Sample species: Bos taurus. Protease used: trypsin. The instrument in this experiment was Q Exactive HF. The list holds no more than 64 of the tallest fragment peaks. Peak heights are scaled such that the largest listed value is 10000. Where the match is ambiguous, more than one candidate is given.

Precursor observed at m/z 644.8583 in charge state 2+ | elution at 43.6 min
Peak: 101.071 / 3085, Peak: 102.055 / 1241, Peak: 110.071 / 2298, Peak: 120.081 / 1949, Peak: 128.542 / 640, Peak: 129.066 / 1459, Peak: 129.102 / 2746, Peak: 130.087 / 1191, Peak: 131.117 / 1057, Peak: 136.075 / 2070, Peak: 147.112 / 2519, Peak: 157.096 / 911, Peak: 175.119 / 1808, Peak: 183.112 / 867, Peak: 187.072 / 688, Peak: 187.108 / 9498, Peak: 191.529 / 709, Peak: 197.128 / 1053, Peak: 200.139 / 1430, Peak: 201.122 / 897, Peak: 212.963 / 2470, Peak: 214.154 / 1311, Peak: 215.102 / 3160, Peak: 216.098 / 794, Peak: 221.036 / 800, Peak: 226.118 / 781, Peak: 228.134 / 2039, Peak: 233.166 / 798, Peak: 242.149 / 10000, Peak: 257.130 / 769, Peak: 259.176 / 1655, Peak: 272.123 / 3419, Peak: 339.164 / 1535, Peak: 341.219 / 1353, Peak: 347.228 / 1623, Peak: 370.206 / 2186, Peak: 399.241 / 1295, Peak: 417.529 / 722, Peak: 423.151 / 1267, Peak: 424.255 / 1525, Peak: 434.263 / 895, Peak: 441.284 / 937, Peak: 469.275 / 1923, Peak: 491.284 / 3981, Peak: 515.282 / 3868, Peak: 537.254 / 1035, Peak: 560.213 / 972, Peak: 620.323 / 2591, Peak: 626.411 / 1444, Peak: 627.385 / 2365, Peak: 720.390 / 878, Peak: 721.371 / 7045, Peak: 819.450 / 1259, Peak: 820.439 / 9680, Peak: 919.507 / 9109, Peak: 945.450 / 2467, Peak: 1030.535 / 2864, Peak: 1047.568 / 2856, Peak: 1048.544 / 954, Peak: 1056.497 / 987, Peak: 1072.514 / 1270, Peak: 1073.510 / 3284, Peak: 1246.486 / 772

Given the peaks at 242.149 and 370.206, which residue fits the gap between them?
Delta = 128.057; match: glutamine (Q) (residue mass 128.059).

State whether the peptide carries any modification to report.
Yes, deamidation on Q8.

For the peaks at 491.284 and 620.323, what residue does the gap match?
That is a gap of 129.039, so it matches glutamine (Q) with deamidation (residue mass 129.043).

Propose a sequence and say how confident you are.
GAIQVVTQ(deam)GSSLK (99%)

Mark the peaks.
- 147.112: y1
- 347.228: y3
- 434.263: y4
- 491.284: y5
- 620.323: y6
- 721.371: y7
- 820.439: y8
- 919.507: y9
- 1047.568: y10
- 129.066: b2
- 242.149: b3
- 370.206: b4
- 469.275: b5
- 129.102: y1-H2O
- 130.087: y1-NH3
- 1030.535: y10-NH3
- 515.282: y10-H2O++
- 101.071: a2
- 214.154: a3
- 441.284: a5
- 183.112: internal-VT-H2O
- 187.072: internal-Q(deam)G
- 200.139: internal-QV-CO
- 201.122: internal-VT
- 228.134: internal-QV
- 341.219: internal-IQV